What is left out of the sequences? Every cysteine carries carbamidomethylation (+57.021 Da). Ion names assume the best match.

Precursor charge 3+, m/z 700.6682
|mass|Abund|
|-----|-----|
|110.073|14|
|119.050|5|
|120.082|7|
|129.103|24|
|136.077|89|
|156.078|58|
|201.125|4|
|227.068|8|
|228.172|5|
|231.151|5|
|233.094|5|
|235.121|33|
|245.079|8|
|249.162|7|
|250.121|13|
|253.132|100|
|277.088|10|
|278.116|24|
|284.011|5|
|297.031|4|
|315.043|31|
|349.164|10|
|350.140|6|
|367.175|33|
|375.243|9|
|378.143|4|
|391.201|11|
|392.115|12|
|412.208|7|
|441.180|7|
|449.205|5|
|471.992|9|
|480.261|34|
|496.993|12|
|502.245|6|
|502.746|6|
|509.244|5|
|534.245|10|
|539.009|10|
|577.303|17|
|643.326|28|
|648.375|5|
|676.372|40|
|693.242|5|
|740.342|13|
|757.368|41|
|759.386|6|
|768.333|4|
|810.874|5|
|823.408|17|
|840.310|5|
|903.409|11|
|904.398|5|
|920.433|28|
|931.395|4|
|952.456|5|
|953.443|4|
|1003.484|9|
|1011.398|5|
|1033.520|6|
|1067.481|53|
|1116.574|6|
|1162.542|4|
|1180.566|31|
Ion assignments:
| m/z | ion |
|---|---|
| 156.08 | y1 |
| 253.13 | y2 |
| 367.18 | y3 |
| 480.26 | y4 |
| 643.33 | y5 |
| 757.37 | y6 |
| 920.43 | y7 |
| 1033.52 | y8 |
| 228.17 | b2 |
| 375.24 | b3 |
| 577.30 | b5 |
| 676.37 | b6 |
| 823.41 | b7 |
| 412.21 | b7^2 |
| 952.46 | b8 |
| 1067.48 | b9 |
| 534.25 | b9^2 |
| 1180.57 | b10 |
| 810.87 | b13^2 |
| 235.12 | y2-H2O |
| 349.16 | y3-H2O |
| 740.34 | y6-NH3 |
| 903.41 | y7-NH3 |
| 1003.48 | b9-CH4SO |
| 1116.57 | b10-CH4SO |
| 648.38 | a6 |
| 227.07 | int. ED-H2O |
| 245.08 | int. ED |
| 250.12 | int. YN-CO |
| 277.09 | int. M[+15.9949]E |
| 278.12 | int. YN |
| 350.14 | int. FSD |
| 391.20 | int. LYN |
| 392.12 | int. M[+15.9949]ED |
| 441.18 | int. YNY |
| 449.21 | int. VFSD |
| 110.07 | immonium H |
| 120.08 | immonium F |
| 136.08 | immonium Y |
Peptide: KVFSDVM[+15.9949]EDLYNYINPH (confident, 99%)
Modified residues: oxidation on M7
Calculated mass: 2098.9670 Da
Precursor error: +7.5 ppm
Explained intensity: 82%
From protein: Ribonucleoside-diphosphate reductase large subunit (RRM1, P23921)

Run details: The origin of the sample is Homo sapiens. The technique used to fragment the peptides was HCD.